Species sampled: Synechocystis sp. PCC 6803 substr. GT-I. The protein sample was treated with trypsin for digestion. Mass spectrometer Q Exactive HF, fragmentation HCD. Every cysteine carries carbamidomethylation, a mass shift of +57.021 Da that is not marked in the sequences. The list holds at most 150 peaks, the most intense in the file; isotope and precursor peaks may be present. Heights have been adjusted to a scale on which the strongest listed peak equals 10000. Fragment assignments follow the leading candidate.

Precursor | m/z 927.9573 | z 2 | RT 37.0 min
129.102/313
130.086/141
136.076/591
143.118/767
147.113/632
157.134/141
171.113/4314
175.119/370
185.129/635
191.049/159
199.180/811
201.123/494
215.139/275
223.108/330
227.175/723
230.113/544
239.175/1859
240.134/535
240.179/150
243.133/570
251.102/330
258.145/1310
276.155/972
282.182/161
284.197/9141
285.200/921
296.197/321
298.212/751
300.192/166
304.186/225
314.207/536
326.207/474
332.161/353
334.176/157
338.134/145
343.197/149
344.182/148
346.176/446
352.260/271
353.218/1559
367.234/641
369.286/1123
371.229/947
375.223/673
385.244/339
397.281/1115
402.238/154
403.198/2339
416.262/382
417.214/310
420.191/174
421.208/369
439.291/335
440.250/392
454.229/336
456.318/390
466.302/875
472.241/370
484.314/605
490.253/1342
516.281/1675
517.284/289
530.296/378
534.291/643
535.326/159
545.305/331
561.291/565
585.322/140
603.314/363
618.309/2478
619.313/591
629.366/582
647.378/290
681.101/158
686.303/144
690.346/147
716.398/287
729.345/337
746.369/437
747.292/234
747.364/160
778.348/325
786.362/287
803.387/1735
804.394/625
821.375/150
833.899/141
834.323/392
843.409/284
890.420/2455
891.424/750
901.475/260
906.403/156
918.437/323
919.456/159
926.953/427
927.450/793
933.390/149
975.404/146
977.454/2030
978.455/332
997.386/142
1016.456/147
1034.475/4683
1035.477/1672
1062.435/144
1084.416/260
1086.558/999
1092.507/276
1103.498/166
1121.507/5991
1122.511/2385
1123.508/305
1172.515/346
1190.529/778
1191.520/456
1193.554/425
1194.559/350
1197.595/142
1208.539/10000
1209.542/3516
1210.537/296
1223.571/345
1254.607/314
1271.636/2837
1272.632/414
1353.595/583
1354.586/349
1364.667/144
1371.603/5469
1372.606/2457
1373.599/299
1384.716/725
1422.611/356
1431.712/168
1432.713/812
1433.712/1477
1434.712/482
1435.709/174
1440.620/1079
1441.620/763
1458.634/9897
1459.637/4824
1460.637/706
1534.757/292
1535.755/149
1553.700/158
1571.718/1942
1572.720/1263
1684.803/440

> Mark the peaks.
147.113	y1+ +K
276.155	y2+ +E
375.223	y3+ +V
490.253	y4+ +D
561.291	y5+ +A
618.309	y6+ +G
746.369	y7+ +Q
803.387	y8+ +G
890.420	y9+ +S
977.454	y10+ +S
1034.475	y11+ +G
1121.507	y12+ +S
1208.539	y13+ +S
1371.603	y14+ +Y
686.303	y14++
1458.634	y15+ +S
1571.718	y16+ +L
786.362	y16++
1684.803	y17+ +L
171.113	b2+ +VA
284.197	b3+ +L
397.281	b4+ +L
484.314	b5+ +S
647.378	b6+ +Y
129.102	y1-H2O+
130.086	y1-NH3+
258.145	y2-H2O+
472.241	y4-H2O+
729.345	y7-NH3+
1016.456	y11-H2O+
1103.498	y12-H2O+
1190.529	y13-H2O+
1353.595	y14-H2O+
1440.620	y15-H2O+
1553.700	y16-H2O+
833.899	y17-H2O++
466.302	b5-H2O+
629.366	b6-H2O+
716.398	b7-H2O+
143.118	a2+
369.286	a4+
456.318	a5+
157.134	AL-CO internal
185.129	AL internal
199.180	LL-CO internal
201.123	LS internal
223.108	SY-CO internal
227.175	LL internal
251.102	SY internal
296.197	LLS-H2O internal
298.212	ALL internal
314.207	LLS internal
338.134	SYS internal
385.244	ALLS internal
136.076	imm(Y)
285.200	b3+ 13C
619.313	y6+ 13C
804.394	y8+ 13C
891.424	y9+ 13C
978.455	y10+ 13C
1035.477	y11+ 13C
1122.511	y12+ 13C
1123.508	y12+ 13C2
1209.542	y13+ 13C
1210.537	y13+ 13C2
1372.606	y14+ 13C
1373.599	y14+ 13C2
1441.620	y15-H2O+ 13C
1459.637	y15+ 13C
1460.637	y15+ 13C2
1572.720	y16+ 13C

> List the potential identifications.
VALLSYSSGSSGQGADVEK
Assignment confidence: 99%
Other candidates: n/a
Probable second peptide in the scan: LETQIGQGQEQVEGALR, 2+, precursor 928.48. Ions: y1+ 175.119, b2+ 243.133, b3+ 344.182, y4+ 416.262, y5+ 545.305, b5+ 585.322, y8+ 901.475, y10+ 1086.558, y12+ 1271.636, y13+ 1384.716